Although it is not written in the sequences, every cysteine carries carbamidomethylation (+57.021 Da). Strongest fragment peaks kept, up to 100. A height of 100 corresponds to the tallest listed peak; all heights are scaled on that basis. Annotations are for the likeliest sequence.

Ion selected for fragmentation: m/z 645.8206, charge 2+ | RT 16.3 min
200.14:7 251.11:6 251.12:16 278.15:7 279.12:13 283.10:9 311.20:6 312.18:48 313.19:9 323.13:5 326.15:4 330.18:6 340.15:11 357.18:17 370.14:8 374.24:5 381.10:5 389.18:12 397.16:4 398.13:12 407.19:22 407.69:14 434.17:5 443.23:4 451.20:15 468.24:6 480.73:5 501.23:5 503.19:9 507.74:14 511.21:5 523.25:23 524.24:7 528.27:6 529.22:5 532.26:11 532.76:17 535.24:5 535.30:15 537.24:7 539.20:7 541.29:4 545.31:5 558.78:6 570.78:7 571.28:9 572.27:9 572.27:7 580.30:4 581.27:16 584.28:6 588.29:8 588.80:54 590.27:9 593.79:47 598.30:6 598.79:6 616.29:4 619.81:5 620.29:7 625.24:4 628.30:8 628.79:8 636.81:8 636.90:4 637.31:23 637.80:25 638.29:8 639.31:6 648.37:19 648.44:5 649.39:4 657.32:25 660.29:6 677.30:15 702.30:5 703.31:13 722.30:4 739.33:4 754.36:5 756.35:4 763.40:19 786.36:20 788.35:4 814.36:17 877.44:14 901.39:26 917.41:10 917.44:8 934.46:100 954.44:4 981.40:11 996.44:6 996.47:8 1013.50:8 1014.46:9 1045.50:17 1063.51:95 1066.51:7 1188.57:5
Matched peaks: y2 +MK (278.15), y3 +E (407.19), y4 +K (535.30), y5 +L (648.37), y6 +D (763.40), y7 +N (877.44), y8 +G (934.46), y9 +E (1063.51), y9++ (532.26), y10++ +L (588.80), b3 +NLE (357.18), b7 (756.35), b9 +KE (1013.50), y3-H2O (389.18), y8-NH3 (917.44), y9-H2O (1045.50), y9-H2O++ (523.25), b3-NH3 (340.15), b4-NH3 (397.16), b5-NH3 (511.21), b7-NH3 (739.33), b9-NH3 (996.47), a2 (200.14), prec-H2O++ (636.81), prec-NH3++ (637.31), prec-NH3++ M+1 (637.80)
Peptide: NLEGNDLKEMK
Probability: 0.99
Monoisotopic mass: 1289.6286 Da | Error: -1.5 ppm | Share of listed intensity explained: 44% | Cleavages seen: 9 of 10 | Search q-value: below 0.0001
Probably co-isolated: MFLSHSYDHR (2+, m/z 646.79): y2 (312.18), y4 (590.27), b5 (616.29), y5 (677.30), y6 (814.36), y7 (901.39)

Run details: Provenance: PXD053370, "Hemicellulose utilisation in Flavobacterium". Species: Flavobacterium sp. F52. Conditions of this sample: strain: DSM2064 (UW101); material: whole cells; medium: minimal A medium with glucose. Protein cleavage by trypsin. MS/MS acquired on Orbitrap Fusion.